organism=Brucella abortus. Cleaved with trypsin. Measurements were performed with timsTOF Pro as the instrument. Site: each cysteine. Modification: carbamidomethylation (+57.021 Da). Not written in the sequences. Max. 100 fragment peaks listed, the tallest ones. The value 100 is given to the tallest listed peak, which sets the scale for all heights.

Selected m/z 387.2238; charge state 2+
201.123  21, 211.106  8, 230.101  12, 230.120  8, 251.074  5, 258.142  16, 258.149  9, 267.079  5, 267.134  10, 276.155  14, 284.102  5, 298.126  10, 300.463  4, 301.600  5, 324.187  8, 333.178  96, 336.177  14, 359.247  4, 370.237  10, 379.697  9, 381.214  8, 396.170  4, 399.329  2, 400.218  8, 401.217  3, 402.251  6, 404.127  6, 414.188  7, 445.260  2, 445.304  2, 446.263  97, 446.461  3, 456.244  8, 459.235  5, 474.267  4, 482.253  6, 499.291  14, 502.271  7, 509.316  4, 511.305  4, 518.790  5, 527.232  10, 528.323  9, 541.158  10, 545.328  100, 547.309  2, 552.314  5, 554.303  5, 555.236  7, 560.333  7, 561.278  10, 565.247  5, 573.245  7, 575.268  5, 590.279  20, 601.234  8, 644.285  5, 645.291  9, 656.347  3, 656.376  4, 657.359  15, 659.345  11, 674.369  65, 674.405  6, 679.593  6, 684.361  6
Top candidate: VEVLGEK
Posterior probability: 99%
Mods: none
Explained intensity: 51%
Bonds covered: 5 of 6
Source protein: Probable cytosol aminopeptidase (pepA, Q57E51)
Protein positions: 214-220
Taxon: Brucella abortus
Order not shown by the fragments: E6-K7
Annotated peaks:
mz,ion
276.155,y2
333.178,y3
446.263,y4
545.328,y5
674.369,y6
258.142,y2-H2O
211.106,b2-H2O
201.123,a2